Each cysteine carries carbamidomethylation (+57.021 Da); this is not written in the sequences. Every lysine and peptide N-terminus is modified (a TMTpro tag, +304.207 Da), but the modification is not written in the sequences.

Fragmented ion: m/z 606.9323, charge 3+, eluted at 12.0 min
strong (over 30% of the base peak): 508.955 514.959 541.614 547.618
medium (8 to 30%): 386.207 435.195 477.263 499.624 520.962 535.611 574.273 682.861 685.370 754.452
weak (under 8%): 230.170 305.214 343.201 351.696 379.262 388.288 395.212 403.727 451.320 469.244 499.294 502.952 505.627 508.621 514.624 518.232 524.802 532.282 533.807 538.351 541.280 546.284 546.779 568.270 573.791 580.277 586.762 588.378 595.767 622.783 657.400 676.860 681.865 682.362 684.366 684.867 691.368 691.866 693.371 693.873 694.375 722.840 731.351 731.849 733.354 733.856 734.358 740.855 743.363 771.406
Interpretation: GDS[+79.9663]RS[+79.9663]PS[+79.9663]HK
Posterior probability: 0.90
Molecular formula: C54[13C]14H116N17[15N]4O30P3; Error: -0.6 ppm; Share of listed intensity explained: 13%; Backbone bonds with an ion: 3 of 8; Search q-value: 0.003; From protein: Serine/arginine repetitive matrix protein 2 (SRRM2, Q9UQ35); Organism: Homo sapiens; Measured neutral mass: 1817.775 Da
Labelled peaks: tag ion 305.214 | b4-H3PO4^2+ 351.696 | b5-H3PO4^2+ 435.195 | y1 451.320 | b2 477.263 | b3-H3PO4 546.284 | precursor-H3PO4^3+ 574.273 | y2 588.378 | y7-H3PO4^2+ 622.783 | y3-H3PO4 657.400 | y4-H3PO4 754.452

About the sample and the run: The sample was prepared from Homo sapiens. The sample: extract: phosphopeptide enrichment (Fe-NTA). The peptides result from digestion with trypsin. Data were collected with HCD fragmentation on Orbitrap Fusion Lumos.